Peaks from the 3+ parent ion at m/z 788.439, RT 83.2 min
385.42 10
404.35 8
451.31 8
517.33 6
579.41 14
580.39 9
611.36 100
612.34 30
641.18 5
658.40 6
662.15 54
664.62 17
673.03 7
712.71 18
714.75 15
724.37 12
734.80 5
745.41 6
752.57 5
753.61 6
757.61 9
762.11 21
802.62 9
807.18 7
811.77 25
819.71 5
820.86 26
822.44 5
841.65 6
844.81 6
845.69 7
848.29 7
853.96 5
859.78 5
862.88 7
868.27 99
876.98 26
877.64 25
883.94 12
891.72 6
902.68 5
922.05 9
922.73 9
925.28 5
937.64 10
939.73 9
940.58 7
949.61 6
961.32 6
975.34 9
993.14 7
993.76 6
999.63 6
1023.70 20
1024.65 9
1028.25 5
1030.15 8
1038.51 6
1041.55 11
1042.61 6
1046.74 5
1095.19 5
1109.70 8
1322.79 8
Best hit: (+304.21)-VLFIC(+57.02)TANVTDTIPEPLR
Match confidence: probable
Chemical formula: C99[13C]7H175N26[15N]O31S; Monoisotopic mass: 2362.2873 Da; Cleavages seen: 11 of 17; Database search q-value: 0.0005; Measured neutral mass: 2362.295 Da; Residues whose order the peaks leave open: I4-C5, T6-A7, N8-V9, D11-T12, P14-E15, P16-L17
Peak annotations:
- 385.42: y(3)
- 611.36: y(5)
- 724.37: y(6)
- 1041.55: y(9)
- 404.35: b(1)
- 517.33: b(2)
- 664.62: b(3)
- 937.64: b(5)
- 1109.70: b(7)
- 1322.79: b(9)
- 662.15: b(9)++
- 712.71: b(10)++
- 820.86: b(12)++
- 876.98: b(13)++
- 1095.19: b(17)++
- 811.77: b(12)-H2O++
- 868.27: b(13)-H2O++
- 612.34: y(5) M+1
- 1042.61: y(9) M+1

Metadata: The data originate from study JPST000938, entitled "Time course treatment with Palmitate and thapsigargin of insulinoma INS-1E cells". Source organism: Rattus rattus. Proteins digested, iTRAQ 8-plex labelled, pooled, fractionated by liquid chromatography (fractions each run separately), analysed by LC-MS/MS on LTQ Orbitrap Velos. The digest was prepared with trypsin. Data were collected with CID fragmentation on LTQ Orbitrap Velos. Fragment m/z values are accurate only to about 0.5.